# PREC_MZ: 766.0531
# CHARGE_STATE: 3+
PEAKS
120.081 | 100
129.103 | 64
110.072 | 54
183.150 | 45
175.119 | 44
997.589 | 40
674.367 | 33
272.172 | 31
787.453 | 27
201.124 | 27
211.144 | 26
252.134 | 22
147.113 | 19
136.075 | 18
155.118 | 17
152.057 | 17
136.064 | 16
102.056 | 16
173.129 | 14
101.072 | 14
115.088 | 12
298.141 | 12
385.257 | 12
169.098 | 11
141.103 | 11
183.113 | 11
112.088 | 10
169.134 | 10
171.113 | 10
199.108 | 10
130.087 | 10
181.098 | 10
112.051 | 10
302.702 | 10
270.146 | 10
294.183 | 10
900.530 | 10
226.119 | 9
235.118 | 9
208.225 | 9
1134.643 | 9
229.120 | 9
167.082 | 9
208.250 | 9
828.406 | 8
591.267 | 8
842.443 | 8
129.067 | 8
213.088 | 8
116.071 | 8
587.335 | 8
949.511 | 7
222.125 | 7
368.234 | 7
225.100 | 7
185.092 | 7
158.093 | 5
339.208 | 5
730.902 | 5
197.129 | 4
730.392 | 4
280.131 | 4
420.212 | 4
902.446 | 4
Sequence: LSS(+79.97)LDQLTHSHPLLSAMPLR
Certainty: medium
Not ruled out: LSSLDQLT(+79.97)HSHPLLSAMPLR (very low); LSSLDQLTHS(+79.97)HPLLSAMPLR (very low); LS(+79.97)SLDQLTHSHPLLSAMPLR (very low)
The site of the modification is ambiguous.
Protein: Uncharacterized protein (NCU05550, Q7S713); Protein's organism: Neurospora crassa; Neutral mass: 2295.137 Da
Assignments (top candidate): {"immonium Q": 101.072, "immonium H": 110.072, "immonium R-NH3": 112.088, "y_1-NH3": 158.093, "a_2": 173.129, "y_1": 175.119, "b_2-H2O": 183.113, "b_2": 201.124, "b_3-H3PO4": 270.146, "y_3-NH3": 368.234, "y_3": 385.257, "y_5": 587.335, "y_6": 674.367, "y_13^2+": 730.392, "y_7": 787.453, "y_8": 900.530, "y_9": 997.589, "y_10": 1134.643}

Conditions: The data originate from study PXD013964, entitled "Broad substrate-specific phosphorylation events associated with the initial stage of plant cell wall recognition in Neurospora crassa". Sample source (organism): Neurospora crassa. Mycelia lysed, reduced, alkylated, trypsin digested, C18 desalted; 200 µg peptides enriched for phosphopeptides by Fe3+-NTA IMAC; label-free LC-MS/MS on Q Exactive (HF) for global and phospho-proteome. Proteolysis was carried out with trypsin.